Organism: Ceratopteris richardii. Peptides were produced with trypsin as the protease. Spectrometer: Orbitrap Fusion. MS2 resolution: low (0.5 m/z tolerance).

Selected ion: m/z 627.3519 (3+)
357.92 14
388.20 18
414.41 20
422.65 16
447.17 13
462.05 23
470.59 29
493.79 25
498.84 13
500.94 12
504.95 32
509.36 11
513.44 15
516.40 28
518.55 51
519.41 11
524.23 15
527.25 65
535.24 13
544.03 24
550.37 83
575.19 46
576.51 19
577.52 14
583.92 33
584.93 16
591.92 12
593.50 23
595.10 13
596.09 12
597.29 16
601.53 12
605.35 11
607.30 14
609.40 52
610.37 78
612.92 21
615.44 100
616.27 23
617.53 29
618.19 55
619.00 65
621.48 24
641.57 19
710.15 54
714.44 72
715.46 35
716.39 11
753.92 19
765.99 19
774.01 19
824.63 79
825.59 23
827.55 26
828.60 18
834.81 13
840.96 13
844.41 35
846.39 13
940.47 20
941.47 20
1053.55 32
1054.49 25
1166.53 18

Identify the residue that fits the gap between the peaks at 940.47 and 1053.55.
The residue mass of leucine or isoleucine (L/I) is 113.08, which matches the gap of 113.08.

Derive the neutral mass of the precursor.
1879.034 Da = 3 × (m/z − 1.00728).

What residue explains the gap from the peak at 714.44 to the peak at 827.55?
Here the gap is 113.11, a match for leucine or isoleucine (L/I) with its residue mass of 113.08.

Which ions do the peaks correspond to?
388.20: y4 | 516.40: y5 +K | 615.44: y6 +V | 714.44: y7 +V | 357.92: y7++ | 827.55: y8 +L | 414.41: y8++ | 641.57: y13++ | 710.15: y14++ +H | 774.01: y15++ +Q | 824.63: y16++ +T | 550.37: y16+++ | 940.47: b9 | 1053.55: b10 +L | 527.25: b10++ | 1166.53: b11 +L | 583.92: b11++ | 621.48: precursor-H2O+++ | 616.27: y6 isotope | 715.46: y7 isotope | 1054.49: b10 isotope

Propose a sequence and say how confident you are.
TMTQHNVGALLVVKPSGK 99%

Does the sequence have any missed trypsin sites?
It has none.

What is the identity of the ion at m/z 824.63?
Ion: y16++. m/z: 824.63. Corresponds to the last 16 residues (TQHNVGALLVVKPSGK), charge 2+.